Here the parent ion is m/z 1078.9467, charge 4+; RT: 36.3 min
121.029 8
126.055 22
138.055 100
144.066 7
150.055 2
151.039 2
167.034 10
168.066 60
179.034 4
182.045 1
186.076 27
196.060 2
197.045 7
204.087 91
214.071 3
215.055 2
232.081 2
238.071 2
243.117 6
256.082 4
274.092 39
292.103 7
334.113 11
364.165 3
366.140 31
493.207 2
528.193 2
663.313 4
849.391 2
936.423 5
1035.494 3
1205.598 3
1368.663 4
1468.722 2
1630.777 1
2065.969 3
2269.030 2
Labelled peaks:
| m/z | ion |
|---|---|
| 138.055 | ox HexNAc fragment |
| 204.087 | ox HexNAc |
| 168.066 | ox HexNAc-2H2O |
| 274.092 | ox NeuAc-H2O |
| 366.140 | ox HexHexNAc |
| 186.076 | ox HexNAc-H2O |
| 292.103 | ox NeuAc |
| 144.066 | ox HexNAc fragment |
| 936.423 | y8 |
| 663.313 | y6 |
| 1368.663 | y12 |
| 1205.598 | y11 |
| 1035.494 | y9 |
| 2065.969 | Y0 |
| 364.165 | y3 |
| 849.391 | y7 |
| 528.193 | ox Hex2HexNAc |
| 493.207 | y4 |
| 2269.030 | Y1 |
Candidates, best first:
1. N(HexNAc5Hex4NeuAc2)GTYYVYGIVSWGLEC(cam)GK with an M+1 precursor, probable
Modified residues: an N-glycan of composition HexNAc5Hex4NeuAc2 on N1 and carbamidomethylation on C16; Elemental formula: C181H275N29O89S; Share of listed intensity explained: 81%; Residues the ladder does not order: N1-V6, G8-I9, G13-L14, C16-K18

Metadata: Sampled organism(s): Equus caballus. Protein cleavage by trypsin. These spectra were measured on Q Exactive.